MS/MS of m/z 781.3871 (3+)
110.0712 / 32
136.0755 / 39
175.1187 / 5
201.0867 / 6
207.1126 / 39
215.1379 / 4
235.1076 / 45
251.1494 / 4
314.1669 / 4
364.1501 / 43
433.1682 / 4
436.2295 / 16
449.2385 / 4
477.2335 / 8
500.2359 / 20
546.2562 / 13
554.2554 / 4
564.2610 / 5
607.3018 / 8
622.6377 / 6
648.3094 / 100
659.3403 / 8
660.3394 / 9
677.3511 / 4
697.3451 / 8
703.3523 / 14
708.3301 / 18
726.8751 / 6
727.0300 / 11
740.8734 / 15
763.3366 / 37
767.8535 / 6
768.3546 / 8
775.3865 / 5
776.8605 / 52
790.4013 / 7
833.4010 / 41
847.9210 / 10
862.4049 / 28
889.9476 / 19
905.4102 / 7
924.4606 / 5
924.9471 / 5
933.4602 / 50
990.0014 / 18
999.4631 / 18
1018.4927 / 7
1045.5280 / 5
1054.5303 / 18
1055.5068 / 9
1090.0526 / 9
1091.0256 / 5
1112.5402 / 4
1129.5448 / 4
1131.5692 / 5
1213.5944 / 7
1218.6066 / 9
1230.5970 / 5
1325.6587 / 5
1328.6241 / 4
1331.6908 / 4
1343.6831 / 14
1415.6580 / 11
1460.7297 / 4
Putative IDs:
  YAELSILHSDTLHVDPDNFR, probability 0.99
Modifications: none; Elemental formula: C104H156N28O34; Intensity explained: 89%; Backbone bonds with an ion: 17 of 19; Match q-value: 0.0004; Cleavage: one end was not made by the enzyme; Stretches of unproven order: P16-D17, N18-F19
Annotation:
y5 648.3094
y13++ 776.8605
y16++ 933.4602
b2 235.1076
b3 364.1501
y14++ 833.4010
a2 207.1126
imm. Y 136.0755
y6 763.3366
imm. H 110.0712
y7 862.4049
y8++ 500.2359
y15++ 889.9476
y17++ 990.0014
y18++ 1054.5303
y12++ 708.3301
y8 999.4631
y3 436.2295
b13++ 740.8734
b12 1343.6831
y18+++ 703.3523
b5-H2O 546.2562
y19+++ 727.0300
y12 1415.6580
b15++ 847.9210
y17+++ 660.3394
y13-H2O++ iso1 768.3546
y10++ 607.3018
b6-H2O 659.3403
b4 477.2335
b14++ 790.4013
y10 1213.5944
y13-H2O++ 767.8535
AE internal 201.0867
b5 564.2610
y1 175.1187
y16-NH3++ 924.9471
precursor-H2O+++ 775.3865
b11 1230.5970
y16-H2O++ 924.4606
y11 1328.6241
TL internal 215.1379
a4 449.2385
b10 1129.5448
LH internal 251.1494
y9 1112.5402
b6 677.3511

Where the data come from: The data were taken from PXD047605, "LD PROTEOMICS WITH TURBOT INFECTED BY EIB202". The analysed material came from Scophthalmus maximus. Turbot were injected intraperitoneally with PBS, live Edwardsiella piscicida EIB202, or inactivated EIB202 to test how immune stimulation changes the liver lipid droplet proteome. Liver lipid droplets were isolated 48 hours after injection and analysed by label-free quantitative proteomics. The sample: material: liver lipid droplets; time: 48 hours post-injection; treatment: PBS injection (control). Cleavage enzyme: trypsin. Note that the data were acquired on Q Exactive HF with HCD fragmentation.